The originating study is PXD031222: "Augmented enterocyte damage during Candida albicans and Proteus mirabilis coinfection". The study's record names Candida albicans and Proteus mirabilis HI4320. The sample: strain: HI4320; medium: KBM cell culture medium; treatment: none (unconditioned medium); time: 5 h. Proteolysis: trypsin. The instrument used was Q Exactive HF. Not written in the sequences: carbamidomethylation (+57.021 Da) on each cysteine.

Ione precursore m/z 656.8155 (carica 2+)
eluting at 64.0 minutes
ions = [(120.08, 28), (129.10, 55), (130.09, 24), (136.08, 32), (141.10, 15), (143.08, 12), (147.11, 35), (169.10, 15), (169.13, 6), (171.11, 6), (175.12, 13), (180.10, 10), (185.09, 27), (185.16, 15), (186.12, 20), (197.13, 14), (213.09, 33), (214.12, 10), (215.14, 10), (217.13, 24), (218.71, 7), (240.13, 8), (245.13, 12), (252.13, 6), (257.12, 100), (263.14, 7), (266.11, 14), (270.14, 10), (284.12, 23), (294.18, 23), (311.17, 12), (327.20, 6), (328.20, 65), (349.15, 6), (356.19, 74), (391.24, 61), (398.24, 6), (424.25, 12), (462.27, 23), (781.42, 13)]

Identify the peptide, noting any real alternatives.
DPATM[+15.9949]GYVAPFK (99%)

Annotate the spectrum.
* 147.11 = y1
* 294.18 = y2
* 391.24 = y3
* 462.27 = y4
* 781.42 = y7
* 213.09 = b2
* 284.12 = b3
* 129.10 = y1-H2O
* 130.09 = y1-NH3
* 266.11 = b3-H2O
* 185.09 = a2
* 252.13 = internal-PAT-H2O
* 270.14 = internal-PAT
* 120.08 = immonium F
* 136.08 = immonium Y